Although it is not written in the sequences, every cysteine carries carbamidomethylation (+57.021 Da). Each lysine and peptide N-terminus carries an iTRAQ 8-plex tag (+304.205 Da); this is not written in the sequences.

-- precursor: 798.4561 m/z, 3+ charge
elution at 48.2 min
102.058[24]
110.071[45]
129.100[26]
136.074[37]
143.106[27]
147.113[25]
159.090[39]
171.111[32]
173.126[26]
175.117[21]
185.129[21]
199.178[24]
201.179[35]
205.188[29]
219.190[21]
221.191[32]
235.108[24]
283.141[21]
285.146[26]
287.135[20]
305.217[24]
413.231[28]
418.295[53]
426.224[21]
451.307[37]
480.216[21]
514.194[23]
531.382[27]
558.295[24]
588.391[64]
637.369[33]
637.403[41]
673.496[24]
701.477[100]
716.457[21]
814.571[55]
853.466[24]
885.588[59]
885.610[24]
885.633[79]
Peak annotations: imm. W (159.090); b1 (418.295); b2 (531.382); b3 (588.391); y2 (637.403); b4 (701.477); b5 (814.571); y4 (853.466); b6 (885.610)
Best hit: ILGILALIDQGETDWK (90%)
Chemical formula: C96[13C]14H181N25[15N]2O31; Monoisotopic mass: 2392.3827 Da; Matched intensity: 32%; Bonds covered: 8 of 15; From protein: inorganic diphosphatase (PPA2, A0ABI7ZF46); Residues: 194-209; Organism: Felis catus; Observed mass: 2392.346 Da; Order taken from the database: L7-E12, T13-D14, W15-K16

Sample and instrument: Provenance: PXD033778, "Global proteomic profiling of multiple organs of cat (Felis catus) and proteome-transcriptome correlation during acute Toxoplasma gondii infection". Source organism: Felis catus. Sample details: time: 7 days post-infection. Proteins were digested with trypsin. Measurements were performed with TripleTOF 5600 as the instrument.